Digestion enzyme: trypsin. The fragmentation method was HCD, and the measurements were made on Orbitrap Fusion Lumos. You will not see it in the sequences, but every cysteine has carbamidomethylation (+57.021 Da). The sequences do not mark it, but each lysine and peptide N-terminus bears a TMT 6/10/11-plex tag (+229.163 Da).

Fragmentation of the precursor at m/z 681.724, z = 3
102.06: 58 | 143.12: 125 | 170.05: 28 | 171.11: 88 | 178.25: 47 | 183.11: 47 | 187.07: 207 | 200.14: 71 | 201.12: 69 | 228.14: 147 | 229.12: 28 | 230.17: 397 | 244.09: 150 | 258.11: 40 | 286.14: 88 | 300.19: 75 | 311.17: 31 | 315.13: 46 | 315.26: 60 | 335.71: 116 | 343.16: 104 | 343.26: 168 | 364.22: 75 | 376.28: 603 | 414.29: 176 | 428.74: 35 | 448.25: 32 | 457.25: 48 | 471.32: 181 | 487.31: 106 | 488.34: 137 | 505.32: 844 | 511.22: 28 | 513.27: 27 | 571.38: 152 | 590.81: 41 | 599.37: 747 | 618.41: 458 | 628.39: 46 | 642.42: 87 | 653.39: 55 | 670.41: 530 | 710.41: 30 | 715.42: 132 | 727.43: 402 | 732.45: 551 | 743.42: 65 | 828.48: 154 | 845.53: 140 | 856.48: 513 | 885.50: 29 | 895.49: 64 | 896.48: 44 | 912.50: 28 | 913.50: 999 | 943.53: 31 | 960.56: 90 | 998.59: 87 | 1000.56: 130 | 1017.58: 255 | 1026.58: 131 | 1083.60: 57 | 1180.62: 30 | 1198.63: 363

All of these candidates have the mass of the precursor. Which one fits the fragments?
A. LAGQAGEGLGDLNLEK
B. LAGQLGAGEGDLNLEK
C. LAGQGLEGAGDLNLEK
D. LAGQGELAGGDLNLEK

Which one? A, LAGQAGEGLGDLNLEK.

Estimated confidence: very strong, 99%
Fragment ions:
y1	376.28
y2	505.32
y3	618.41
y4	732.45
y5	845.53
y6	960.56
y7	1017.58
b1	343.26
b2	414.29
b3	471.32
b4	599.37
b5	670.41
b6	727.43
b7	856.48
b8	913.50
b9	1026.58
b10	1083.60
b11	1198.63
y2-H2O	487.31
y4-NH3	715.42
y6-NH3	943.53
y7-NH3	1000.56
b5-NH3	653.39
b6-NH3	710.41
b8-H2O	895.49
b8-NH3	896.48
b11-H2O	1180.62
a1	315.26
a4	571.38
a5	642.42
a7	828.48
a8	885.50
a9	998.59
int. GL-CO	143.12
int. GL	171.11
int. GE	187.07
int. LN-CO	200.14
int. DL-CO	201.12
int. LN	228.14
int. DL	229.12
int. GEG	244.09
int. AGE	258.11
int. LGD	286.14
int. AGEG	315.13
int. DLN	343.16
imm(E)	102.06
cleaved tag	230.17